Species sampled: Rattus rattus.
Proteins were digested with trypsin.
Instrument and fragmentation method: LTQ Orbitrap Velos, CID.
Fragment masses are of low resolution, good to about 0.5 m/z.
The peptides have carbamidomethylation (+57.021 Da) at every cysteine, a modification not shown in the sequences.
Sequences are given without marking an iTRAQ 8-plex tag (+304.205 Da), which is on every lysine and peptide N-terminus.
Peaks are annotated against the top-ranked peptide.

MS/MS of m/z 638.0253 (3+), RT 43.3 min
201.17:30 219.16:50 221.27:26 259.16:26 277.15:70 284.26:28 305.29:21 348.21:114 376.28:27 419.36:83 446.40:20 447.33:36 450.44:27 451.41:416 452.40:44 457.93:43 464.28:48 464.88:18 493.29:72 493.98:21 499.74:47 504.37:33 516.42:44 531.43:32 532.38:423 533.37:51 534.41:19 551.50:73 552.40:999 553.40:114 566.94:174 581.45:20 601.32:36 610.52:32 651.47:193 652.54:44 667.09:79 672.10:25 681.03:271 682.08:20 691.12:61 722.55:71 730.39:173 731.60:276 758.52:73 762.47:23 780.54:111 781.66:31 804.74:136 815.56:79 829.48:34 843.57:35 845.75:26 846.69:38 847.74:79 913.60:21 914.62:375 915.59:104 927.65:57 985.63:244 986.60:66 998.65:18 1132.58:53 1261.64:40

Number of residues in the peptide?
Residues: 12.

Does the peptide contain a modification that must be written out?
Yes: oxidation on M8.

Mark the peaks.
451.41 y1, 552.40 y2, 651.47 y3, 780.54 y4, 927.65 y5, 998.65 y6, 691.12 y10(2+), 419.36 b1, 532.38 b2, 758.52 b4, 815.56 b5, 914.62 b6, 457.93 b6(2+), 985.63 b7, 1132.58 b8, 566.94 b8(2+), 1261.64 b9, 681.03 b10(2+), 731.60 b11(2+), 762.47 y4-H2O, 504.37 a2, 452.40 y1 isotope, 533.37 b2 isotope, 553.40 y2 isotope, 652.54 y3 isotope, 781.66 y4 isotope, 915.59 b6 isotope, 986.60 b7 isotope

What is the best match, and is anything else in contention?
NLPEGVAM(+15.99)EVTK (confidence 0.99)

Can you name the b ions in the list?
b1, b2, b4, b5, b6, b7, b8, b9, b10 and b11.

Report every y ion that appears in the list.
y1, y2, y3, y4, y5, y6 and y10.

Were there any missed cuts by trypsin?
None were missed.

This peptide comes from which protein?
Small ribosomal subunit protein uS10m (Mrps10, Q7TQ82, Rattus norvegicus), residues 117 to 128 (shared; other genes: 1).